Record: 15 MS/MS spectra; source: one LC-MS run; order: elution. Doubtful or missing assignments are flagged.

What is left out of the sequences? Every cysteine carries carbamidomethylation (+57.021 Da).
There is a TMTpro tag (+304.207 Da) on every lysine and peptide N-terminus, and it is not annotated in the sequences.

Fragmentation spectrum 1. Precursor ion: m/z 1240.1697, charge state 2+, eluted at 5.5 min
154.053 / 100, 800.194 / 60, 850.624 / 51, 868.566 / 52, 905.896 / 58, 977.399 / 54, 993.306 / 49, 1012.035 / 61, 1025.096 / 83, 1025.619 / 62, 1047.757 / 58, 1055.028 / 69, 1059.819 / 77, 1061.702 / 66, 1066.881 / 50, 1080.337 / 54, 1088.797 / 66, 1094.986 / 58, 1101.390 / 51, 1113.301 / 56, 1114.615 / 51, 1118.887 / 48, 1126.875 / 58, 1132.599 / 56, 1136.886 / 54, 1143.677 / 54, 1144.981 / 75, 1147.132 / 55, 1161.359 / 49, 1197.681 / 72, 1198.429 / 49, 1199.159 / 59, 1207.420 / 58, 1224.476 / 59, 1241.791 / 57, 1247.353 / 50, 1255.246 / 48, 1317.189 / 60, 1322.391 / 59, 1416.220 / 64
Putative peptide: unidentified

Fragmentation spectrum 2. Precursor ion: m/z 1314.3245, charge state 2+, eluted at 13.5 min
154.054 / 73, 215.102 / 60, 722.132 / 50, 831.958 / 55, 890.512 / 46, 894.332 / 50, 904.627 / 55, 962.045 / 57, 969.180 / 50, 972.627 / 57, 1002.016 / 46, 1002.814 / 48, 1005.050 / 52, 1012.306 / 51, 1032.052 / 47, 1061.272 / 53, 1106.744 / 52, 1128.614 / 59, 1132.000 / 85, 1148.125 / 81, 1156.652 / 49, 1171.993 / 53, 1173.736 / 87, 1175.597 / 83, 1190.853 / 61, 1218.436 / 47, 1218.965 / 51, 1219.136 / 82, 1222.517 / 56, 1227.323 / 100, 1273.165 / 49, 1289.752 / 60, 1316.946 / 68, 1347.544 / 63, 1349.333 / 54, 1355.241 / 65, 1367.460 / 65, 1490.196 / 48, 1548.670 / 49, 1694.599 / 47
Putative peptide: no peptide assigned

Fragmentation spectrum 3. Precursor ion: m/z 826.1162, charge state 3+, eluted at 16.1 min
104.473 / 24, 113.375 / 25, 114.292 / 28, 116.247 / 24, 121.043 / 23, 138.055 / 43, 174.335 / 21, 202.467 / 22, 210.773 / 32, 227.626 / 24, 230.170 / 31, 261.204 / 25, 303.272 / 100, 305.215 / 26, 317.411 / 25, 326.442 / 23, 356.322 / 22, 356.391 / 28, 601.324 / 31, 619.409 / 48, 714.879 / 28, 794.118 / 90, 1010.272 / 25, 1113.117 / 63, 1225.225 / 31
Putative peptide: no peptide assigned

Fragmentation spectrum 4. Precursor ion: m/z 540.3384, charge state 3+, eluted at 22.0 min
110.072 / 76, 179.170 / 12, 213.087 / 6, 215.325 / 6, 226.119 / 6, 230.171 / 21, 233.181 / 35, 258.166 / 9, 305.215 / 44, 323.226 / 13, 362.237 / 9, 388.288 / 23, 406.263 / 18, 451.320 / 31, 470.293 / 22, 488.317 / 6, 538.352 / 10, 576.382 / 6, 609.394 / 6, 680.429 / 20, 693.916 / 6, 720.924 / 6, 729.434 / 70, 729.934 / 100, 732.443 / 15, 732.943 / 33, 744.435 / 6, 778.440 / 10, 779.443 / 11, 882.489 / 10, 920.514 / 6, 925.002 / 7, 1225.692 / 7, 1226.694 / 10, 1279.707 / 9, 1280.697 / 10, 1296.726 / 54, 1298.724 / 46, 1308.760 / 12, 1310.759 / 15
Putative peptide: KSDAASK
Match confidence: 90%
Chemical formula: C52[13C]21H126N12[15N]6O21
Calculated mass: 1617.9872 Da
Intensity explained: 17%
Marked peaks: [(451.32, "y1 +K"), (538.35, "y2 +S"), (609.39, "y3 +A"), (680.43, "y4 +A"), (882.49, "y6 +SD"), (470.29, "b3++ +KSD"), (305.22, "cleaved tag")]

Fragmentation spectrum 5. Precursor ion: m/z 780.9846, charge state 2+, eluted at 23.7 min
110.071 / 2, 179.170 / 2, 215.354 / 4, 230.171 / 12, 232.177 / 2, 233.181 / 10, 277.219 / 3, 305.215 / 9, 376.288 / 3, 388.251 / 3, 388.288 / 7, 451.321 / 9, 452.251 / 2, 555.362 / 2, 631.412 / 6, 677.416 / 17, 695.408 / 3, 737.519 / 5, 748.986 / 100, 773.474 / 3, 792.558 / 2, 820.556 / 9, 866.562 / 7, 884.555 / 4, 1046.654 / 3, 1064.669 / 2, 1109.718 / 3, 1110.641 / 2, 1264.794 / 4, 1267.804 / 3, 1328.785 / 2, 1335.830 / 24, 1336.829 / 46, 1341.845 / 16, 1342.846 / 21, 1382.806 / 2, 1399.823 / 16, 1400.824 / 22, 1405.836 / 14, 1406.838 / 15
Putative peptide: none found

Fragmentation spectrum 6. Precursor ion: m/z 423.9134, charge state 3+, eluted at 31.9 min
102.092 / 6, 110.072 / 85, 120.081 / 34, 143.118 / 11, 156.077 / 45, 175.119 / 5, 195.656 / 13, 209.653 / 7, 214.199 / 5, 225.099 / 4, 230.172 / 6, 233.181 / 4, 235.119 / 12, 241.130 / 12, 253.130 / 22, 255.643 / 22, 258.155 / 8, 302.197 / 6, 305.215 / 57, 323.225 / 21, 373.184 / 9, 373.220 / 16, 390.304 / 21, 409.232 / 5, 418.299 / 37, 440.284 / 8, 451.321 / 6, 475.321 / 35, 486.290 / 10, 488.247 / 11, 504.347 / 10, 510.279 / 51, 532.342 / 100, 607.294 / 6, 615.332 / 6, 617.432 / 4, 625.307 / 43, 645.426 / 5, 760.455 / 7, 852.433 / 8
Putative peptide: no confident match

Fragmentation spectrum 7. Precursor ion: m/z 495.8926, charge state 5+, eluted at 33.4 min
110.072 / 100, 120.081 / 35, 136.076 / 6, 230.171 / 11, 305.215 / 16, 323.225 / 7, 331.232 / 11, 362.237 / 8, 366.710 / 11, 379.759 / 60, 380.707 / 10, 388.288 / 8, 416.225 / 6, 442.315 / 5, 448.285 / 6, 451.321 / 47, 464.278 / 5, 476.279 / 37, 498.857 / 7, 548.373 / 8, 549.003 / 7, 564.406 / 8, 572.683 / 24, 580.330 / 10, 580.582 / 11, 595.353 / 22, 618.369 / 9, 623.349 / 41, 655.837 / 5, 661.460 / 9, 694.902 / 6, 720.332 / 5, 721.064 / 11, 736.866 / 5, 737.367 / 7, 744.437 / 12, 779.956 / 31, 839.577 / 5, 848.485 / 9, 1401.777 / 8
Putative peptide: GNFHAVYRDDLKK
Match confidence: 90%
Chemical formula: C94[13C]21H182N24[15N]6O29
Calculated mass: 2474.4216 Da
Intensity explained: 60%
Marked peaks: [(451.32, "y1 +K"), (442.32, "y2++ +K"), (498.86, "y3++ +L"), (549.00, "y8+++"), (572.68, "y9+++ +A"), (618.37, "y10+++ +H"), (362.24, "b1 +G"), (476.28, "b2 +N"), (623.35, "b3 +F"), (380.71, "b4++ +H"), (416.23, "b5++ +A"), (448.29, "a2"), (595.35, "a3"), (110.07, "immonium H"), (120.08, "immonium F"), (136.08, "immonium Y"), (305.22, "cleaved tag")]

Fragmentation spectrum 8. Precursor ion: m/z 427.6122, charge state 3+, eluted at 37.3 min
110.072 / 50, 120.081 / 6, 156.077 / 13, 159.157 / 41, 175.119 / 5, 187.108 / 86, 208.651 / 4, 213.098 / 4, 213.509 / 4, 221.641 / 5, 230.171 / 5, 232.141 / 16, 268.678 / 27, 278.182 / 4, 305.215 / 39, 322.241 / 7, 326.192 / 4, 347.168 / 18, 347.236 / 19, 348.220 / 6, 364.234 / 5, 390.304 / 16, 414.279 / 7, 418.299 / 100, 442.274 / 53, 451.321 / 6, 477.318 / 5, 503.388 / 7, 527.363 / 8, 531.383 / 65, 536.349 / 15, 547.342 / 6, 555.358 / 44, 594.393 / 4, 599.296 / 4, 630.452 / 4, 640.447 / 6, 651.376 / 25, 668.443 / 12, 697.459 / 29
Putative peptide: unidentified

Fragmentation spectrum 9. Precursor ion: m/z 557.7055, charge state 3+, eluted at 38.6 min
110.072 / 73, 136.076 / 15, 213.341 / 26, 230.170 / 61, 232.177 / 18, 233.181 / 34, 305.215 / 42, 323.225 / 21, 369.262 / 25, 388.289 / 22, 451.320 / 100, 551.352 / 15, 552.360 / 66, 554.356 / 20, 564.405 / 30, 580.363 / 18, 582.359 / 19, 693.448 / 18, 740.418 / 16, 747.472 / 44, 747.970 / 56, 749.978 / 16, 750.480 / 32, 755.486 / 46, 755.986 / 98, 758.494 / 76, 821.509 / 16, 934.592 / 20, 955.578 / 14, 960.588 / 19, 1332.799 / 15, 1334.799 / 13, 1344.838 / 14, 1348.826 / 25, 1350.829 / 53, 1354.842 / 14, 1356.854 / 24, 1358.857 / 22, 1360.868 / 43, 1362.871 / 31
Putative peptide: KIGALEK
Match confidence: 80%
Marked peaks: [(451.32, "y1 +K"), (580.36, "y2 +E"), (693.45, "y3 +L"), (821.51, "y5 +GA"), (934.59, "y6 +I"), (369.26, "b1++ +K"), (305.22, "cleaved tag")]

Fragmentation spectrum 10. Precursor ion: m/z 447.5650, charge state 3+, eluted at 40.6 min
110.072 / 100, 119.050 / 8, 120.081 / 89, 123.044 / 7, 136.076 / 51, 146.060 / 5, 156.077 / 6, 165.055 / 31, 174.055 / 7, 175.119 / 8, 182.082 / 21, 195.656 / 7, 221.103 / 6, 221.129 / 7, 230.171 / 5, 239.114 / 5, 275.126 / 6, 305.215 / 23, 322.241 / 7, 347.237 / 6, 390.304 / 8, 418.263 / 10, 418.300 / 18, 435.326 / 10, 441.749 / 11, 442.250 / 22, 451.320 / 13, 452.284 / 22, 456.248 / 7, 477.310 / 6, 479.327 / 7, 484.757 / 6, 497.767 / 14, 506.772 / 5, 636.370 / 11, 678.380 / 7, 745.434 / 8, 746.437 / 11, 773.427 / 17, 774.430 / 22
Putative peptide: unassigned

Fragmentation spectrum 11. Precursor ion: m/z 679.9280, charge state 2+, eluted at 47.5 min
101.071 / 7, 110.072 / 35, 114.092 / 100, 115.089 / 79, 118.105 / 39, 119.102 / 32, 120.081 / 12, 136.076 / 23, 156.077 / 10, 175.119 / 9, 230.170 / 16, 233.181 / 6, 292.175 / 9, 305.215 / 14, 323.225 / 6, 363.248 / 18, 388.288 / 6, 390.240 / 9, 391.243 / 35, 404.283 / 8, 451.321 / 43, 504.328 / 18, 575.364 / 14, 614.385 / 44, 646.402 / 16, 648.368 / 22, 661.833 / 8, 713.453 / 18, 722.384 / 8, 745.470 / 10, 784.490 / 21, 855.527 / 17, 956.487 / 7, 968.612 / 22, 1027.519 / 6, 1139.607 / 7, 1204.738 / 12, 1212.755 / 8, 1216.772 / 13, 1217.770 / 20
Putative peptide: unassigned

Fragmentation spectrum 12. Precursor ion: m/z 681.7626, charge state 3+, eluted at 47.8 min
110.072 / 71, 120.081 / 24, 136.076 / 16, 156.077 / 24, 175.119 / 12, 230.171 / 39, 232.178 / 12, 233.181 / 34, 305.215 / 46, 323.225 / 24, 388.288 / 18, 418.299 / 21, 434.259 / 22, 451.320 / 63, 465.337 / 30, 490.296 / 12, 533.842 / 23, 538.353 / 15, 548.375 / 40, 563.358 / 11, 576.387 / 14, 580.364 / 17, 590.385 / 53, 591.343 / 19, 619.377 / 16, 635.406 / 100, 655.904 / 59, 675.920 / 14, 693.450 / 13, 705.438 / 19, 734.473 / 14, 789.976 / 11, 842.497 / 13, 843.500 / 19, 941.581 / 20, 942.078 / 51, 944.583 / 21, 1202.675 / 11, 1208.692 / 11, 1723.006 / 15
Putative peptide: unidentified

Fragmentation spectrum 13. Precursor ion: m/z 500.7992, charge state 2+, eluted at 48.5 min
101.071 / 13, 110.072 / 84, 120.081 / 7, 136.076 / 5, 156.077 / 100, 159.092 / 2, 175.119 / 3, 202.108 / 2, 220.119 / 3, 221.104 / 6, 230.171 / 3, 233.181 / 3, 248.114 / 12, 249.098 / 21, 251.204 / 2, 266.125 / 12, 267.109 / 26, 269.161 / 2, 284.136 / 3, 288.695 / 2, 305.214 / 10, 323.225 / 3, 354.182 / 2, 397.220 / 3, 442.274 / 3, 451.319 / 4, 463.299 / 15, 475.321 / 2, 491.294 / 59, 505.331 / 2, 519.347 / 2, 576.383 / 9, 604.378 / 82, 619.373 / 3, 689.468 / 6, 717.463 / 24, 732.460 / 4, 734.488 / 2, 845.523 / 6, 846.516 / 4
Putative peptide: none found

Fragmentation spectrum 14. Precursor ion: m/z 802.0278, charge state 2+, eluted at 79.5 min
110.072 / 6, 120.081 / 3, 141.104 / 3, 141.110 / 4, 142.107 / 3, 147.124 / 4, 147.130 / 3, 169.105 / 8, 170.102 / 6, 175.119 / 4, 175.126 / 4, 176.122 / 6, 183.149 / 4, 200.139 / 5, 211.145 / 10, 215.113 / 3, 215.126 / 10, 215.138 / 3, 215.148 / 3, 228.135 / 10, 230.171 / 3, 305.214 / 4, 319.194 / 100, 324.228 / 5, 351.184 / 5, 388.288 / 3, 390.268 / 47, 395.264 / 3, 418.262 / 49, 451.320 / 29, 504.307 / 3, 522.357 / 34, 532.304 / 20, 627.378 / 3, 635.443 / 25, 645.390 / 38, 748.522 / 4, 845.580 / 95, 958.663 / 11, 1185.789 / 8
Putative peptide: none found

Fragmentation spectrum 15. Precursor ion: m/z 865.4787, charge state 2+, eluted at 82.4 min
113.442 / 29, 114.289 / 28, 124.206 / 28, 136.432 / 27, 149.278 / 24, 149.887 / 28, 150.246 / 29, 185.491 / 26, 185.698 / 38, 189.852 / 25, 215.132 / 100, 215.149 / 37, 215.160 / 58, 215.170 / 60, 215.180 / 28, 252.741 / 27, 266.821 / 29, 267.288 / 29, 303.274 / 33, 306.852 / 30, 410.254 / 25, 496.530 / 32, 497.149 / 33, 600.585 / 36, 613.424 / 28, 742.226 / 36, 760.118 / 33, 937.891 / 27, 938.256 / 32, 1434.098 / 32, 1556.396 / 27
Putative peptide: unknown

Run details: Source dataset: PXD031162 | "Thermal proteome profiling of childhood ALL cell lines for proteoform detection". Species of origin: Homo sapiens. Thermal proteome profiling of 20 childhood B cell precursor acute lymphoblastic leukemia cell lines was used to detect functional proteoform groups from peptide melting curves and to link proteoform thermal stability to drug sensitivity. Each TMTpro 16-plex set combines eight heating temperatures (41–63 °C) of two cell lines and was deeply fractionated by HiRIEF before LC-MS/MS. The sample: material: cells; health: childhood B cell precursor acute lymphoblastic leukemia; extract: soluble protein after heat treatment; fraction: 55. Digestion enzyme: trypsin. The measurements used Q Exactive HF as the mass spectrometer and HCD for fragmentation.